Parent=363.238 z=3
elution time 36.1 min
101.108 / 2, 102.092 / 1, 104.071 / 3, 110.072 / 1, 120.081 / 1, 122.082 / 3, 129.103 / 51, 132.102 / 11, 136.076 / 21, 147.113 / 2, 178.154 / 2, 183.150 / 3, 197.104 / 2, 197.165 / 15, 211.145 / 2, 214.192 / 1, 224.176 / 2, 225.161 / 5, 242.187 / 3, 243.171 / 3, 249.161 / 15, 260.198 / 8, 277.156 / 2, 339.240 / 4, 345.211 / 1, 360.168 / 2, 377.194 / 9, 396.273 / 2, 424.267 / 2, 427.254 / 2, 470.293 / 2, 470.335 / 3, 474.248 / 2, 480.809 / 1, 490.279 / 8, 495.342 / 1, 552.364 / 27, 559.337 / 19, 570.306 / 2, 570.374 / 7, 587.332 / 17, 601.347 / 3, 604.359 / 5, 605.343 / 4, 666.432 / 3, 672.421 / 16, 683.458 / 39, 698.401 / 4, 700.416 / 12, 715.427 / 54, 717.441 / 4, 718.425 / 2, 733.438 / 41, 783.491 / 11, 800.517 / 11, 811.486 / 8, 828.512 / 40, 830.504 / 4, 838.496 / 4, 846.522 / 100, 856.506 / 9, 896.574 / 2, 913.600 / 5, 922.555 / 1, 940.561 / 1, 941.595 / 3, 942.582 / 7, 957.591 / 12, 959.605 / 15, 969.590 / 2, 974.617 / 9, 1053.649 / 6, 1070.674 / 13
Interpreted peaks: 101.108: a1, 132.102: y1, 136.076: immonium Y, 183.150: PI-CO internal, 211.145: PI internal, 214.192: a2, 224.176: b2-H2O, 225.161: b2-NH3, 242.187: b2, 243.171: y2-NH3, 249.161: LY-CO internal, 260.198: y2, 277.156: LY internal, 339.240: PIK internal, 377.194: YGR internal, 424.267: GRPI internal, 470.293: b8-NH3++, 470.335: y4, 474.248: YGRP internal, 490.279: LYGR internal, 495.342: RPIK internal, 601.347: b5-NH3, 666.432: y6-NH3, 683.458: y6, 698.401: b6-NH3, 715.427: b6, 800.517: a7, 811.486: b7-NH3, 828.512: b7, 846.522: y7, 942.582: y8-NH3, 959.605: y8
Top candidate: KLYGRPIKI
Confidence: 99%
Chemical formula: C52H90N14O11 | Calculated monoisotopic mass: 1086.6913 Da

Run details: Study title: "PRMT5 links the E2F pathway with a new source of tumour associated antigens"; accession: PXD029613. Sample from Homo sapiens. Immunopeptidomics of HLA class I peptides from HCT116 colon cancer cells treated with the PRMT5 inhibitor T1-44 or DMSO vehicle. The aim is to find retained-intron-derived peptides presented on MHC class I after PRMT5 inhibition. Sample details: strain: HCT116; material: colon cancer cells. The peptides were analyzed without enzymatic digestion. Instrument used: Orbitrap Fusion Lumos.